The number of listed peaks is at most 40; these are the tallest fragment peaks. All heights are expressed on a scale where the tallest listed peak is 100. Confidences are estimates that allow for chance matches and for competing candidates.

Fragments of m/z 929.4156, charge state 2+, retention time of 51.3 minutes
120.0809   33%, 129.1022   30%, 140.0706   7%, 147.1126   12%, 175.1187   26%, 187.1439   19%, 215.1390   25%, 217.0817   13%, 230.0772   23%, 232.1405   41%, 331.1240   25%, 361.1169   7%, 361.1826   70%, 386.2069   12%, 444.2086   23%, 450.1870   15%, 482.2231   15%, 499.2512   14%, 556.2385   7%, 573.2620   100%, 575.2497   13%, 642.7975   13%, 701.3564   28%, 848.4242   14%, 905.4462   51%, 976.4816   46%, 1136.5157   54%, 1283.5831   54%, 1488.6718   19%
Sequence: ITDNMFC(cam)AGFKPDEGR (firm)
Precursor error: -1.0 ppm
Explained intensity: 83%
Cleavages seen: 12 of 15
Residues the ladder does not order: I1-T2, D3-N4, P12-D13
Assigned peaks:
- immonium F, 120.08
- y(1)+, 175.12
- a(2)+, 187.14
- b(2)+, 215.14
- int(TD), 217.08
- int(DN), 230.08
- y(2)+, 232.14
- int(TDN), 331.12
- int(DNM), 361.12
- y(3)+, 361.18
- b(4)+, 444.21
- y(5)-NH3+, 556.24
- y(5)+, 573.26
- b(5)+, 575.25
- y(6)+, 701.36
- y(7)+, 848.42
- y(8)+, 905.45
- y(9)+, 976.48
- y(10)+, 1136.52
- y(11)+, 1283.58

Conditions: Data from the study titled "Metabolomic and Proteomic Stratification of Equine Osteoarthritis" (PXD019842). Sample origin: Equus caballus. Sample conditions: material: synovial fluid; extract: ProteoMiner depleted. Proteolysis: trypsin. The instrument used was Q Exactive.